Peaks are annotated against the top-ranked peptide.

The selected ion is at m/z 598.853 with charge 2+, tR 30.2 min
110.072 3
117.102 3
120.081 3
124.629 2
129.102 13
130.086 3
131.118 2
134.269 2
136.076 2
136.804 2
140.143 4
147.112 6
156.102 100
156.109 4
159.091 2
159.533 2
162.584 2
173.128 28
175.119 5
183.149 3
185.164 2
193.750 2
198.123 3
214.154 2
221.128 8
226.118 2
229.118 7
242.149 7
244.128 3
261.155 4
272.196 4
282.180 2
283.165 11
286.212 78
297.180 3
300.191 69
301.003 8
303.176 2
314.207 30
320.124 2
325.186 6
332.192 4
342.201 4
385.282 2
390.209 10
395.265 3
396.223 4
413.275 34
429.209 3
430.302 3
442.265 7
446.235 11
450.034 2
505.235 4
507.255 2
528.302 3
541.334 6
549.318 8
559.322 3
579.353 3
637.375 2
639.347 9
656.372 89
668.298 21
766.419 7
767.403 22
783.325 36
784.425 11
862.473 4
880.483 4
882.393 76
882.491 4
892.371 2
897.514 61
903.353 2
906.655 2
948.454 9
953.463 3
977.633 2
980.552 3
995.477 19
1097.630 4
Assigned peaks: y(1) +K = 147.112; y(2) +N = 261.155; y(3) +A = 332.192; y(4) +N = 446.235; y(5) +I = 559.322; y(6) +P = 656.372; y(7) +Q = 784.425; y(8) +L = 897.514; y(9) +K[Lactyl] = 1097.630; y(9)++ = 549.318; b(2) +VK[Lactyl] = 300.191; b(3) +L = 413.275; b(4) +Q = 541.334; y(1)-H2O = 129.102; y(1)-NH3 = 130.086; y(2)-NH3 = 244.128; y(4)-NH3 = 429.209; y(6)-NH3 = 639.347; y(7)-NH3 = 767.403; y(8)-NH3 = 880.483; b(2)-H2O = 282.180; b(2)-NH3 = 283.165; b(3)-H2O = 395.265; a(2) = 272.196; a(3) = 385.282; internal PIN = 325.186; internal PINA = 396.223; internal K[Lactyl]LQ = 442.265
ID: VK[Lactyl]LQPINANK - good
Mods: lactylation on K2
Calculated monoisotopic mass: 1195.6925 Da
Explained intensity: 42%
Cleavages seen: 9 of 9
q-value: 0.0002
Order not fixed by the main ion series: none

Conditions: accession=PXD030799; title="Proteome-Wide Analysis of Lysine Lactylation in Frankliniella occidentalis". The analysed material came from Frankliniella sp. BIOUG14947-G11. The sample: material: whole insect; extract: anti-lactyllysine immunoaffinity enrichment. The peptides come from proteins digested with trypsin. Which instrument and fragmentation? Q Exactive HF and HCD.